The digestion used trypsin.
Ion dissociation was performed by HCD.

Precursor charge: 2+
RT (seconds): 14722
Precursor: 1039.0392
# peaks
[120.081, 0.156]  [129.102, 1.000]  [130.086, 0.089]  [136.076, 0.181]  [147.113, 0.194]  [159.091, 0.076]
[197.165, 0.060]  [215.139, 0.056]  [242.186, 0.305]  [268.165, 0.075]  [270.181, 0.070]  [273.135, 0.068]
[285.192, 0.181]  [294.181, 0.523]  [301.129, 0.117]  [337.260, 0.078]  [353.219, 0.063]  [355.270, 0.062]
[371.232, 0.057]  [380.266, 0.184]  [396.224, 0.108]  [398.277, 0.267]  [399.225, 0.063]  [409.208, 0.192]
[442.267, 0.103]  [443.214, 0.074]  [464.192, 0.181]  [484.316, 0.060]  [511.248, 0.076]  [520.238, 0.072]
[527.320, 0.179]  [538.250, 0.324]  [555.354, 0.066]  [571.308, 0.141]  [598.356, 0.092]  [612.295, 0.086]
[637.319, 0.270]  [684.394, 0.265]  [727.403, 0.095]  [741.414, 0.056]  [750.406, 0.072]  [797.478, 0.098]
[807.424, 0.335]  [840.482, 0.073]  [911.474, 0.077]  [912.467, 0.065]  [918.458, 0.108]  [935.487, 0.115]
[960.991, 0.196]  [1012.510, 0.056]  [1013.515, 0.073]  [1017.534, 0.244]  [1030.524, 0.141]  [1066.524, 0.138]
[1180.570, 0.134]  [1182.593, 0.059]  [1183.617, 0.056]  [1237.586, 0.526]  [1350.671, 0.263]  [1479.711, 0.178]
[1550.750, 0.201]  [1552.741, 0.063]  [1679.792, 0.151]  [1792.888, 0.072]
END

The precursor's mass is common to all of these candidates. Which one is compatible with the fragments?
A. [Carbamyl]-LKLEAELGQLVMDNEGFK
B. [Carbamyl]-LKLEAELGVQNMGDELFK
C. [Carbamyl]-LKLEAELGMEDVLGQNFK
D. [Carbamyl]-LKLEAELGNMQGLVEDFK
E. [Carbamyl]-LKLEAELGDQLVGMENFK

It is D, [Carbamyl]-LKLEAELGNMQGLVEDFK.

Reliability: very strong, 99%
Peak annotations: 129.102: a1; 1237.586: y11; 294.181: y2; 807.424: y7; 538.250: y4; 242.186: int(KL); 637.319: y5; 398.277: b3; 1350.671: y12; 1550.750: y14; 960.991: y17(2+); 147.113: y1; 409.208: y3; 380.266: b3-H2O; 285.192: b2; 527.320: b4; 1479.711: y13; 120.081: immonium F; 1679.792: y15; 1030.524: precursor-NH3(2+); 1066.524: y9; 1180.570: y10; 935.487: y8; 918.458: y8-NH3; 442.267: int(KLEA); 727.403: b6; 598.356: b5; 130.086: y1-NH3; 268.165: b2-NH3; 443.214: int(LEAE); 840.482: b7; 750.406: y6; 520.238: y4-H2O; 1792.888: y16; 270.181: int(GLV); 353.219: int(KLE-H2O); 399.225: int(GLVE); 371.232: int(KLE)